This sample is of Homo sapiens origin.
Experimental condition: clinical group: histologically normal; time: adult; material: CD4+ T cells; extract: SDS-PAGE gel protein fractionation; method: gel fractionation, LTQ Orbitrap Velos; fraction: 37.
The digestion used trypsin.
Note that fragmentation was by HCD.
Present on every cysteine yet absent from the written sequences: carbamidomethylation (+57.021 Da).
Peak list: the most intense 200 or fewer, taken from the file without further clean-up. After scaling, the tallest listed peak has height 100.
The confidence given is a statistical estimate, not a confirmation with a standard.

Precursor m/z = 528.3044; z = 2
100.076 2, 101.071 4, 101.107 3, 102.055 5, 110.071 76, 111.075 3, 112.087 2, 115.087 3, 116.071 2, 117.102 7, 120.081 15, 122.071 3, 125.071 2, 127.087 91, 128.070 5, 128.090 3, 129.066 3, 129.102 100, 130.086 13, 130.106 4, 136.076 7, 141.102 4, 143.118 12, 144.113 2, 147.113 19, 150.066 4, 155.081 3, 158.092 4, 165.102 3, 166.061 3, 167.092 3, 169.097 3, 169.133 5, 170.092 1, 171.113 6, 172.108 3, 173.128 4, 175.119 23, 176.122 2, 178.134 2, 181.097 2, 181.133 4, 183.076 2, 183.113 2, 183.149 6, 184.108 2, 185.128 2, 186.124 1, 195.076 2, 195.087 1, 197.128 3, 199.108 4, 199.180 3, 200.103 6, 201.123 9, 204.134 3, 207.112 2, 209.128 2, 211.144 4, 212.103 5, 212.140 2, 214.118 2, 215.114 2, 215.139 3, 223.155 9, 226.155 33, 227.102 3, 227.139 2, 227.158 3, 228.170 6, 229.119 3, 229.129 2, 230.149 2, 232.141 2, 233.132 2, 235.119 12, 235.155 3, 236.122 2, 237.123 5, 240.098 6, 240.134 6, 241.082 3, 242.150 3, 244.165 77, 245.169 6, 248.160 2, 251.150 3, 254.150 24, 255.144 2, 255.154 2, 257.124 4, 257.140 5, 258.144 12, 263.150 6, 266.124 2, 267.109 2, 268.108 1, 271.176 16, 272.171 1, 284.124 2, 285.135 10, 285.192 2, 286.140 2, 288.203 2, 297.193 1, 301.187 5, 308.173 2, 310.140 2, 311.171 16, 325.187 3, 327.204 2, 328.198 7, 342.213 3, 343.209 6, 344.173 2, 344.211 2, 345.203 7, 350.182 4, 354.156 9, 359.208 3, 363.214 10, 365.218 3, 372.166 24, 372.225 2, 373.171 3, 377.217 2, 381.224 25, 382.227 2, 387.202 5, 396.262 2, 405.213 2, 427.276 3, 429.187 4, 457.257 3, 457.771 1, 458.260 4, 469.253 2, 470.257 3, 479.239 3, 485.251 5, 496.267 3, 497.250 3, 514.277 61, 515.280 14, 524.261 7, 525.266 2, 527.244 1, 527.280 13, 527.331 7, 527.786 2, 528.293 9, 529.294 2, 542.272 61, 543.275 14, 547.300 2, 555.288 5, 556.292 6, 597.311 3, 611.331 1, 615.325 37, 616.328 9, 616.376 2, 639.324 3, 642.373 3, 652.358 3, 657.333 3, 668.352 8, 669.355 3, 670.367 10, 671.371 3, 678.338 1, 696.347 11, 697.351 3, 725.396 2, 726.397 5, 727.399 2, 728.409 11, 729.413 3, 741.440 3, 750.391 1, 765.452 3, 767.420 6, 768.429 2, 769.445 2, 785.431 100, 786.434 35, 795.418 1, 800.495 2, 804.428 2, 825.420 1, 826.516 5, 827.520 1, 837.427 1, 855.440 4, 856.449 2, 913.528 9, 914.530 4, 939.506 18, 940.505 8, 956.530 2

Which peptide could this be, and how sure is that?
[+43.0058]-VKGLSFHPK [99%]

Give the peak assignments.
147.113: y1
244.165: y2
381.224: y3
615.325: y5
728.409: y6
785.431: y7
913.528: y8
271.176: b2
328.198: b3
129.102: y1-H2O
130.086: y1-NH3
226.155: y2-H2O
227.139: y2-NH3
363.214: y3-H2O
597.311: y5-H2O
767.420: y7-H2O
254.150: b2-NH3
311.171: b3-NH3
212.140: b4-H2O++
795.418: b7-NH3
115.087: a1
240.134: int(GLS-H2O)
258.144: int(GLS)
354.156: int(SFH-H2O)
372.166: int(SFH)
405.213: int(GLSF)
485.251: int(LSFH)
101.107: imm(K)
110.071: imm(H)
120.081: imm(F)
111.075: imm(H) isotope
130.106: y1-H2O isotope
227.158: y2-H2O isotope
245.169: y2 isotope
255.154: b2-NH3 isotope
373.171: int(SFH) isotope
382.227: y3 isotope
616.328: y5 isotope
729.413: y6 isotope
768.429: y7-H2O isotope
786.434: y7 isotope
914.530: y8 isotope

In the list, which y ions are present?
y1, y2, y3, y5, y6, y7 and y8.

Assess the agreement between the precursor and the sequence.
Calc. m/z 528.3035, error +1.8 ppm.

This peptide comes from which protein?
Coatomer subunit alpha (COPA, P53621), residues 12 to 20.